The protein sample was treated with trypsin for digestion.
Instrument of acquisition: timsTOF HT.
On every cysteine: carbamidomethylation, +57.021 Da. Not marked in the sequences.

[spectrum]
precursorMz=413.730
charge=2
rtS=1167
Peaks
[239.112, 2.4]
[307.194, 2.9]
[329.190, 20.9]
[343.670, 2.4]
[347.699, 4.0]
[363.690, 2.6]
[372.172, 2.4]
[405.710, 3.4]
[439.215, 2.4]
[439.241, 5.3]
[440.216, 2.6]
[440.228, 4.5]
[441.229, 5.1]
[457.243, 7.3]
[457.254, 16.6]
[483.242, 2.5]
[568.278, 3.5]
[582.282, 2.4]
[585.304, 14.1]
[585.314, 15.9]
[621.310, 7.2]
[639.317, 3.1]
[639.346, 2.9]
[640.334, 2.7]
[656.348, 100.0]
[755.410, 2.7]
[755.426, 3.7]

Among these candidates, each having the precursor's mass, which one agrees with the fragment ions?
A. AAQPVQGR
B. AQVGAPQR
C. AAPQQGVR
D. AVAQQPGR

D; AVAQQPGR. Counting the matched b and y ions gives 1 for A, 1 for B, 1 for C and 5 for D.

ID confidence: confident, 99%
Peaks accounted for:
y(3) 329.190
y(4)-H2O 439.241
y(4)-NH3 440.228
y(4) 457.254
y(5)-NH3 568.278
y(5) 585.314
y(6)-NH3 639.317
y(6) 656.348
y(7) 755.410